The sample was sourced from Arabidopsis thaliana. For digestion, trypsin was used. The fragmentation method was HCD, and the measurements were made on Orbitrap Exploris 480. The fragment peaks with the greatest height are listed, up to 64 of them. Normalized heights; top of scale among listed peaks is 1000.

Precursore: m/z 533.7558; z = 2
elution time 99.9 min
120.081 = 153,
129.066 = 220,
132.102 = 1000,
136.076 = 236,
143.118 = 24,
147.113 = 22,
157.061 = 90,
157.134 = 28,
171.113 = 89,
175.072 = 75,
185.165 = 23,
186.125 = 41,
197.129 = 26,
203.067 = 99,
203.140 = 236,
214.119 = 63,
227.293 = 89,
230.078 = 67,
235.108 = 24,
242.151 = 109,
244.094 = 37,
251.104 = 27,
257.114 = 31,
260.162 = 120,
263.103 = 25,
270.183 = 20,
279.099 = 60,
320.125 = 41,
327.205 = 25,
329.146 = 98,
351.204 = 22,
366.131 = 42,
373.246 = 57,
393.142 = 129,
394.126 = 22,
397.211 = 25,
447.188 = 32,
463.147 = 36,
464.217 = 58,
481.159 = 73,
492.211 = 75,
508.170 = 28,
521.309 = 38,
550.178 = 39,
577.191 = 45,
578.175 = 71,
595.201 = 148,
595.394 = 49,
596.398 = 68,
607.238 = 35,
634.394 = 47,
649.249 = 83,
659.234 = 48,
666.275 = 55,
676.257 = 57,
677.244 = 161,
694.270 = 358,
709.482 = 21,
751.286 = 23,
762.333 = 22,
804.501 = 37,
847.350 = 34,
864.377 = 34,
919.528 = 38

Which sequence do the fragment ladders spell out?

A neutral mass of 1065.497 Da follows from the precursor at m/z 533.7558 with charge 2+.

The y ions, taken from the C-terminus, build up from water plus a proton (19.018):
y1 132.102: +113.084 = L/I
y2 203.140: +71.038 = A
y3 260.162: +57.022 = G
y4 373.246: +113.084 = L/I
Taking the last y ion from MH+ leaves 693.26 = residues not identified by this step

The b ladder begins at 1.007 (a proton) and is read from the N-terminus:
b2 203.067: +202.060 = tentatively A + M, or D + S, order unknown
b3 366.131: +163.064 = Y
b4 481.159: +115.028 = D
b5 595.201: +114.042 = N
b6 694.270: +99.069 = V
b8 864.377: +170.107 = tentatively A + V, or G + L/I, order unknown
The gap from the last b ion to the whole peptide (MH+, less water) is 184.12, which corresponds to tentatively A + L/I, order unknown

These steps get as far as (202.060 Da)YDNVLGAL, leaving the gaps open. Any L could be I.

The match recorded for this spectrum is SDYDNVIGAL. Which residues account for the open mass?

202.060 = SD (calculated 202.059)
Total: 1065.498 Da calculated, 1065.497 Da from the precursor.

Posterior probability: 99%
Peaks accounted for:
- 129.066: internal GA
- 132.102: y1
- 136.076: immonium Y
- 143.118: internal IG-CO
- 171.113: internal IG
- 175.072: a2
- 186.125: internal NV-CO
- 203.067: b2
- 203.140: y2
- 214.119: internal NV
- 230.078: internal DN
- 242.151: y3-H2O
- 251.104: internal DY-CO
- 260.162: y3
- 270.183: internal VIG
- 279.099: internal DY
- 327.205: internal NVI
- 329.146: internal DNV
- 366.131: b3
- 373.246: y4
- 393.142: internal YDN
- 394.126: internal DYD
- 463.147: b4-H2O
- 481.159: b4
- 492.211: internal YDNV
- 508.170: internal DYDN
- 577.191: b5-H2O
- 578.175: b5-NH3
- 595.201: b5
- 666.275: a6
- 676.257: b6-H2O
- 677.244: b6-NH3
- 694.270: b6
- 847.350: b8-NH3
- 864.377: b8